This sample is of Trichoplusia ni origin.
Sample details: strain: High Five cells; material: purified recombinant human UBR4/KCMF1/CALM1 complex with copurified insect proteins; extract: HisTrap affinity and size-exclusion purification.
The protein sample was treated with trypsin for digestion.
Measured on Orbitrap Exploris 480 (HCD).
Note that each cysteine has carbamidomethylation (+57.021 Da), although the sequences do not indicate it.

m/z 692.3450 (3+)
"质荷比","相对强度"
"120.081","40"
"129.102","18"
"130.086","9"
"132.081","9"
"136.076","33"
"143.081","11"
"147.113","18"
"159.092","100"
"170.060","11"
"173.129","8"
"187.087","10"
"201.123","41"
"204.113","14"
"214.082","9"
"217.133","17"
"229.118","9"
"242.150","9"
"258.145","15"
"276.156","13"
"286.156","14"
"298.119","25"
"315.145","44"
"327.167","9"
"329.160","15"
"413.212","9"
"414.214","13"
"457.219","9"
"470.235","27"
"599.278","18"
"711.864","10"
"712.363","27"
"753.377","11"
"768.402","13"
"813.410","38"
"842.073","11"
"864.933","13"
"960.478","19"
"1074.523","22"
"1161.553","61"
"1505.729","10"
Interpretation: (carb)-VWQLGSSISNFTLEGHEK
Match probability: 0.80
Neutral mass: 2074.013 Da
Peaks accounted for: {"120.081": "imm F", "129.102": "y(1)-18", "130.086": "y(1)-17", "143.081": "b(1)", "147.113": "y(1)", "159.092": "imm W", "173.129": "internal-SI-28", "201.123": "internal-SI", "242.150": "internal-QL", "258.145": "y(2)-18", "276.156": "y(2)", "315.145": "internal-WQ", "329.160": "b(2)", "413.212": "y(3)", "457.219": "b(3)", "470.235": "y(4)", "599.278": "y(5)", "712.363": "y(6)", "813.410": "y(7)", "864.933": "y(16)-18(2+)", "960.478": "y(8)", "1074.523": "y(9)", "1161.553": "y(10)", "1505.729": "y(14)"}